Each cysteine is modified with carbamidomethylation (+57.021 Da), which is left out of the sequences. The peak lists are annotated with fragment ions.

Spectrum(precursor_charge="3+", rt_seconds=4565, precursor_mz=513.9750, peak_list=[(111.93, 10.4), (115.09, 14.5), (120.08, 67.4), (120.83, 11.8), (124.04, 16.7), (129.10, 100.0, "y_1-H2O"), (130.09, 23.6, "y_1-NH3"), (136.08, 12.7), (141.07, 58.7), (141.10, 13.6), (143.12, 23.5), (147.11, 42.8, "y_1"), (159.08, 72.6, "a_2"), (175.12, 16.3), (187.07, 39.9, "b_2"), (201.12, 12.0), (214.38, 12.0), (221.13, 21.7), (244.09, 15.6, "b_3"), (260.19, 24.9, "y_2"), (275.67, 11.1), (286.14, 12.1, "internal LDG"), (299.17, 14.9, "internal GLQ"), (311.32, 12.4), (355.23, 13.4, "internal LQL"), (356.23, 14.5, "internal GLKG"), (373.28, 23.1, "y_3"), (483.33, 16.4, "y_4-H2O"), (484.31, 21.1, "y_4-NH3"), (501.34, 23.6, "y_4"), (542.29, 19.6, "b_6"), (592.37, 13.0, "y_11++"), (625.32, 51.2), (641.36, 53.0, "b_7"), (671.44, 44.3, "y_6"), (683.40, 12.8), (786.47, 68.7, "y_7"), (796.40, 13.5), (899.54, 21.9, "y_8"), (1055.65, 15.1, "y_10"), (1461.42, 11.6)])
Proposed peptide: GEGLKGVLDGLQLLK (0.99)
PTMs: none
Molecular formula: C69H122N18O21
Calculated monoisotopic mass: 1538.9032 Da
Precursor mass error: -0.0 ppm
Explained intensity: 63%
Species: Aspergillus brasiliensis
Observed mass: 1538.903 Da

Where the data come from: Species: Aspergillus brasiliensis CBS 101740. The proteins underwent trypsin digestion. The instrument in this experiment was Q Exactive HF.